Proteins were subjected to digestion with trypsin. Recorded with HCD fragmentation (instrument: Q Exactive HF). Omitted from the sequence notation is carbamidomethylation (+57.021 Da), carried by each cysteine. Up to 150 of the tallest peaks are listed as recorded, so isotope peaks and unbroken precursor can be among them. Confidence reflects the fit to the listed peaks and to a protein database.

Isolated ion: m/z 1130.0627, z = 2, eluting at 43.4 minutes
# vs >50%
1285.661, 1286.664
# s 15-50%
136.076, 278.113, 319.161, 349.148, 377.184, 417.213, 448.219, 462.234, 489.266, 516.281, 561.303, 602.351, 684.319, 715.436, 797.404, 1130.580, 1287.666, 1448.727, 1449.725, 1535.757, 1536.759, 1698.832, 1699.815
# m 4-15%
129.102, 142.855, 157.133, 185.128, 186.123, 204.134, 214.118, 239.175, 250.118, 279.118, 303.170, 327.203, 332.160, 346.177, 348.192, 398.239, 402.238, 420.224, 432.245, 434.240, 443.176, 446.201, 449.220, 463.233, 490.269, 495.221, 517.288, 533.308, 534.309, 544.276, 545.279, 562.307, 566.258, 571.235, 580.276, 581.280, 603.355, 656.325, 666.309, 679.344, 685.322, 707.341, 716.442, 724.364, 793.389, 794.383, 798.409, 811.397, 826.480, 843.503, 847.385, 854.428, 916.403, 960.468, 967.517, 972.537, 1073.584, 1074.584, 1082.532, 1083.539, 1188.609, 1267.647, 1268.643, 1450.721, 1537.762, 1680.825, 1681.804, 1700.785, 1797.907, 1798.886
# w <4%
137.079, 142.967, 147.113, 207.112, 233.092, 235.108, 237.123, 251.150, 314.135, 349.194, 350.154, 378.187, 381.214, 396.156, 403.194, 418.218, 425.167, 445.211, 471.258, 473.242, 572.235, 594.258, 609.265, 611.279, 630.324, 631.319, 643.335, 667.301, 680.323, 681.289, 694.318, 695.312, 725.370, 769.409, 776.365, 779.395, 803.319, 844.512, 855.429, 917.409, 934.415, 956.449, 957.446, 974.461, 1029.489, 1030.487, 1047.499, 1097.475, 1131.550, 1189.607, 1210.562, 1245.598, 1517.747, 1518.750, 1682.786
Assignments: y1-H2O = 129.10; Y immonium = 136.08; Y immonium isotope = 137.08; y1 = 147.11; a2 = 157.13; b2 = 185.13; y2-H2O = 186.12; y2 = 204.13; internal AY-CO = 207.11; internal NV = 214.12; internal AY = 235.11; internal YN-CO = 250.12; internal YN = 278.11; internal YN isotope = 279.12; internal PDT = 314.14; y3 = 319.16; b3 = 348.19; internal AYN = 349.15; b3 isotope = 349.19; internal AYN isotope = 350.15; internal YNV = 377.18; internal YNV isotope = 378.19; y4 = 432.25; a4 = 434.24; internal PDTE = 443.18; b4-NH3 = 445.21; internal AYNV = 448.22; internal AYNV isotope = 449.22; b4 = 462.23; b4 isotope = 463.23; y5-H2O = 471.26; y5 = 489.27; y5 isotope = 490.27; a5 = 533.31; a5 isotope = 534.31; b5-NH3 = 544.28; b5-NH3 isotope = 545.28; b5 = 561.30; b5 isotope = 562.31; internal PDTEQ = 571.24; internal PDTEQ isotope = 572.24; y6 = 602.35; y6 isotope = 603.36; y12++ = 643.34; internal PDTEQL = 684.32; internal PDTEQL isotope = 685.32; b6-NH3 = 707.34; y7 = 715.44; y7 isotope = 716.44; b6 = 724.36; b6 isotope = 725.37; b7-H2O = 793.39; b7 = 811.40; b8-H2O = 956.45; b8-H2O isotope = 957.45; y9 = 972.54; b8 = 974.46; y18-NH3++ = 1029.49; y10 = 1073.58; y10 isotope = 1074.58; y11 = 1188.61; y11 isotope = 1189.61; y12-H2O = 1267.65; y12-H2O isotope = 1268.64; y12 = 1285.66; y12 isotope = 1286.66; y12 2nd isotope = 1287.67; y13 = 1448.73; y13 isotope = 1449.73; y13 2nd isotope = 1450.72; y14-H2O = 1517.75; y14-H2O isotope = 1518.75; y14 = 1535.76; y14 isotope = 1536.76; y14 2nd isotope = 1537.76; y15-H2O = 1680.83; y15-NH3 = 1681.80; y15 = 1698.83
Peptide call: LAYNVYSYPDTEQLIGLDGK 0.99
Mods: none
Molecular formula: C103H155N23O34
Theoretical neutral mass: 2258.1107 Da
Mass error: +0.1 ppm
Share of listed intensity explained: 71%
Measured neutral mass: 2258.111 Da
Order not fixed by the main ion series: L1-A2, E12-Q13